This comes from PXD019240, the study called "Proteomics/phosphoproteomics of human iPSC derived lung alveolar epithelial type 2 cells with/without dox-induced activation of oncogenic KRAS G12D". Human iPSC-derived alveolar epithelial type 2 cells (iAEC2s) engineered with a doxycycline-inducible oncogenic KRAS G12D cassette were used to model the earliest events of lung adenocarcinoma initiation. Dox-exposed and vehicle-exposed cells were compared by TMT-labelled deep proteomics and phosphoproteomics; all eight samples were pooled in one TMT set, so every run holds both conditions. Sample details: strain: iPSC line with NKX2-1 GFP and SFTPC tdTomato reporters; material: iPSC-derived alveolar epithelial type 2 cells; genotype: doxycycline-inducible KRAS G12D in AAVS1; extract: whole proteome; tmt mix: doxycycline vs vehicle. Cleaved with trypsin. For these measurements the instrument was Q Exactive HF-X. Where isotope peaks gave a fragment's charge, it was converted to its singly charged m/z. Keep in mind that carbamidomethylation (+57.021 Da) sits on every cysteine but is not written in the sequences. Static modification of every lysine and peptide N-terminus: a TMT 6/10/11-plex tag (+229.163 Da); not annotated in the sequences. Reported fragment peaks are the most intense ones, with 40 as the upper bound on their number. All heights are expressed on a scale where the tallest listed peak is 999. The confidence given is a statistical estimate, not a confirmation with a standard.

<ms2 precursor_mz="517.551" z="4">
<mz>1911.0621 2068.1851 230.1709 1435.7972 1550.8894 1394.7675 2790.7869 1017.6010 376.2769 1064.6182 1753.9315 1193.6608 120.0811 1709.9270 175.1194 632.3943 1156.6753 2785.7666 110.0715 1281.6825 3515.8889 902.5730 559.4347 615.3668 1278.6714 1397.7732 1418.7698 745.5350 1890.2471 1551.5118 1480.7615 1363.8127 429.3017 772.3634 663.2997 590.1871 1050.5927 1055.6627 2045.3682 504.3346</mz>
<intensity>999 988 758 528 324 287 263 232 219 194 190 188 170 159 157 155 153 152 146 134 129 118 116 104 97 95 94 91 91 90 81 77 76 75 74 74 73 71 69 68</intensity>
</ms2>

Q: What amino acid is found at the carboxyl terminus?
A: Lysine, symbol K.

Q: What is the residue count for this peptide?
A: Residue count: 11.

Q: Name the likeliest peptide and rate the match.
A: KSVEDRFDQQK [99%]

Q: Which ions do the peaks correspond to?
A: 376.2769 = y1; 504.3346 = y2; 632.3943 = y3; 1050.5927 = y6; 1480.7615 = y10; 902.5730 = b4; 1017.6010 = b5; 1435.7972 = b8; 615.3668 = y3-NH3; 1156.6753 = b6-NH3; 1418.7698 = b8-NH3; 559.4347 = a1; 745.5350 = a3; 120.0811 = imm(F); 230.1709 = cleaved tag

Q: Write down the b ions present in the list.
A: b4, b5 and b8.

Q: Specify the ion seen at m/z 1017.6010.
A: m/z 1017.6010: b5, the first 5 residues (KSVED), charge 1+.

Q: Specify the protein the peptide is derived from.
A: Desmoplakin (DSP, P15924), residues 1126 to 1136.

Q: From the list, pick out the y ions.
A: y1, y2, y3, y6 and y10.